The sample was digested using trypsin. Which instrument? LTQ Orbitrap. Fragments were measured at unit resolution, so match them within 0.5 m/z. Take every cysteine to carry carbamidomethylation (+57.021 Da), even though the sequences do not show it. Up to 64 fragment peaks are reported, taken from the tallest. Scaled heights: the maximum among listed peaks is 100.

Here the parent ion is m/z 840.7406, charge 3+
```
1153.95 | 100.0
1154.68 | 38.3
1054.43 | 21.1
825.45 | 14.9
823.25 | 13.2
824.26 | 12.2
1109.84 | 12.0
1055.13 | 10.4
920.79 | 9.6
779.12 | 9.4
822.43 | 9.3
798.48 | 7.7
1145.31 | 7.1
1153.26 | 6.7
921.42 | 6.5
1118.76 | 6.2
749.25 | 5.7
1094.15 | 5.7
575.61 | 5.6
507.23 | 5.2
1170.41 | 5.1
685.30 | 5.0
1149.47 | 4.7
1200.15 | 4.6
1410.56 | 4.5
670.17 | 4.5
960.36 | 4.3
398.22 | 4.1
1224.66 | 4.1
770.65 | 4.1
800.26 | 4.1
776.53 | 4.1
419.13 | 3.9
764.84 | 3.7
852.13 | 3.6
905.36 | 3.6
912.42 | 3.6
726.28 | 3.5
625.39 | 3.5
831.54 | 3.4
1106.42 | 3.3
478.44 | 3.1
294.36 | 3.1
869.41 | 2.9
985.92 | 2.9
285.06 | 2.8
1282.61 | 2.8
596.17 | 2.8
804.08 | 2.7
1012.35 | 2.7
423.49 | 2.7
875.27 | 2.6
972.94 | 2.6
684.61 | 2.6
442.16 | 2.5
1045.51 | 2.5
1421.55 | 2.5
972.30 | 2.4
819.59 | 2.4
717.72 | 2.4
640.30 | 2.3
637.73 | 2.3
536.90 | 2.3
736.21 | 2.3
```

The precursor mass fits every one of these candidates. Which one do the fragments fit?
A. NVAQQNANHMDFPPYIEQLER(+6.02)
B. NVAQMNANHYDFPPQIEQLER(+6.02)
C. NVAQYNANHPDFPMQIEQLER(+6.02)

Answer: C (NVAQYNANHPDFPMQIEQLER(+6.02)). b and y ions matched: 13 for A, 12 for B and 20 for C.

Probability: 0.99
Assigned peaks: 285.06 (b3); 800.26 (b14++); 823.25 (y13++); 875.27 (b8); 920.79 (b16++); 921.42 (y7); 972.94 (y16++); 1012.35 (b9); 1054.43 (y17++); 1118.76 (y18++); 1149.47 (y9); 1153.95 (y19++); 1224.66 (b11)